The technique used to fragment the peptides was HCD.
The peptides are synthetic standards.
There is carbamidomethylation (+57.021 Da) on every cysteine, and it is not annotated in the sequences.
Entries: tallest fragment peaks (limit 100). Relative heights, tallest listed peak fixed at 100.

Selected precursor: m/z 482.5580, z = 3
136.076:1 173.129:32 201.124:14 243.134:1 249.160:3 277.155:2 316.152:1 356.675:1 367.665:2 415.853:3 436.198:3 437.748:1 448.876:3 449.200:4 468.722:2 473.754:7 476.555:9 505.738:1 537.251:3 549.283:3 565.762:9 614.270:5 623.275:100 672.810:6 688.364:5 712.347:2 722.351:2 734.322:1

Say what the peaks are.
m/z 436.20: y(3) +TCR
m/z 549.28: y(4) +L
m/z 712.35: y(5) +Y
m/z 356.68: y(5)²⁺
m/z 468.72: y(7)²⁺ +SH
m/z 537.25: y(8)²⁺ +H
m/z 565.76: y(9)²⁺ +G
m/z 623.28: y(10)²⁺ +D
m/z 415.85: y(10)³⁺
m/z 672.81: y(11)²⁺ +V
m/z 448.88: y(11)³⁺
m/z 201.12: b(2) +TV
m/z 316.15: b(3) +D
m/z 734.32: b(7)
m/z 367.67: b(7)²⁺
m/z 449.20: b(8)²⁺ +Y
m/z 505.74: b(9)²⁺ +L
m/z 614.27: y(10)-H2O²⁺
m/z 173.13: a(2)
m/z 476.56: precursor-H2O³⁺
m/z 249.16: int YL-CO
m/z 277.16: int YL
m/z 136.08: imm(Y)

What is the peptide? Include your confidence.
- TVDGHSHYLTCR: 99%